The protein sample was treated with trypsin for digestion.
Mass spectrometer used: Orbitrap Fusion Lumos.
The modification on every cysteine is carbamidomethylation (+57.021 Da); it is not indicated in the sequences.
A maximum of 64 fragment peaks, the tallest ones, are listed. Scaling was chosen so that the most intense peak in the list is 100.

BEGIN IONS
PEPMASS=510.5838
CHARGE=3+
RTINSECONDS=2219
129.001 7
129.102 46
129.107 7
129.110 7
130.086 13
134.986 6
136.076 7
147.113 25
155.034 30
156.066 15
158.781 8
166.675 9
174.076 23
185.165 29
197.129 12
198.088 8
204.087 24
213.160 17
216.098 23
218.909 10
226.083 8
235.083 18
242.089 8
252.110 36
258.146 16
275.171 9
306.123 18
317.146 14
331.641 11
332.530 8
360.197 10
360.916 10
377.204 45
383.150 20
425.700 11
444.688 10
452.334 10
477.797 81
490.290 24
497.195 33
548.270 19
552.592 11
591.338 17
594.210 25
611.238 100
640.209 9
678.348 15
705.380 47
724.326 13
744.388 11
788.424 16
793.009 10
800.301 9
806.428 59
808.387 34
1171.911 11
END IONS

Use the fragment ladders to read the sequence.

From precursor m/z 510.5838 and charge 3+, the neutral mass comes to 1528.730 Da.

y-ion series, C-terminus onward, starting at 19.018 (water plus a proton):
y1 147.113: +128.095 = K
y3 377.204: +230.091 = maybe E + T, or M + V; order not shown
y4 490.290: +113.086 = L/I
y5 591.338: +101.048 = T
y6 705.380: +114.042 = N
y7 806.428: +101.048 = T
Interval from the last y ion to the full peptide (MH+): 723.31 = unidentified residues

From a start of one proton (1.007), the b ions read from the N-terminal end:
b2 252.110: +251.103 = maybe H + N; order not shown
b3 383.150: +131.040 = M
b4 497.195: +114.045 = N
b5 611.238: +114.043 = N
b6 724.326: +113.088 = L/I

Result: (251.103 Da)MNNLTNTL(230.091 Da)K, incomplete where a mass is shown. I and L are not distinguished.

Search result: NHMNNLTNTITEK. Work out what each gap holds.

251.103: NH, 251.102 by calculation
230.091: TE, 230.090 by calculation
Peptide mass: 1528.730 Da (calculated).

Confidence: 99%
Peak labels: b5 = 611.238, y7 = 806.428, y6 = 705.380, y1-H2O = 129.102, y3 = 377.204, b2 = 252.110, b4 = 497.195, y1 = 147.113, b5-NH3 = 594.210, y4 = 490.290, TN internal = 216.098, b3 = 383.150, b5^2+ = 306.123, b2-NH3 = 235.083, y5 = 591.338, y2-H2O = 258.146, y7-H2O = 788.424, TNT internal = 317.146, y1-NH3 = 130.086, b6 = 724.326, TN-H2O internal = 198.088